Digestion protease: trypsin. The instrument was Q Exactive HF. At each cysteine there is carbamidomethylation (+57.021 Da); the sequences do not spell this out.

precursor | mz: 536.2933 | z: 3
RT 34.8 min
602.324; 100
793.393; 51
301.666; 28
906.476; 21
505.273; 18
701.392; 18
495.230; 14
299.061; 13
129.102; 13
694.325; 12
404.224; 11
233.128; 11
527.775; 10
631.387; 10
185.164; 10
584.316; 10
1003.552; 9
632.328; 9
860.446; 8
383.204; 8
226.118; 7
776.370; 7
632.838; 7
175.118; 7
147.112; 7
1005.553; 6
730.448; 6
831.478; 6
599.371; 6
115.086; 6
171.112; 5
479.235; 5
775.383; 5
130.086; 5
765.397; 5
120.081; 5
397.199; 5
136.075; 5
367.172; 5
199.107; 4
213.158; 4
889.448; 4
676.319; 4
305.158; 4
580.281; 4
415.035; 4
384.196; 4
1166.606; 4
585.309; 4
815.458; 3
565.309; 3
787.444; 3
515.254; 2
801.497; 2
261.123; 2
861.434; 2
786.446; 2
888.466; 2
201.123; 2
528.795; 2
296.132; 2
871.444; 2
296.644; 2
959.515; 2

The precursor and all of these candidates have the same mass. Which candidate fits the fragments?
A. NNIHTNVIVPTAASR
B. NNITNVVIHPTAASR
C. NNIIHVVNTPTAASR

Result: A, NNIHTNVIVPTAASR.

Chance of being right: 0.99
Peak annotations: [(171.112, "internal-PT-CO"), (175.118, "y1"), (185.164, "internal-VI-CO"), (199.107, "internal-PT"), (213.158, "internal-VI"), (301.666, "y6 2+"), (397.199, "b7 2+"), (404.224, "y4"), (479.235, "b4"), (505.273, "y5"), (580.281, "b5"), (584.316, "y6-H2O"), (602.324, "y6"), (676.319, "b6-H2O"), (694.325, "b6"), (701.392, "y7"), (765.397, "a7"), (775.383, "b7-H2O"), (776.370, "b7-NH3"), (793.393, "b7"), (888.466, "b8-H2O"), (889.448, "b8-NH3"), (906.476, "b8"), (1005.553, "b9")]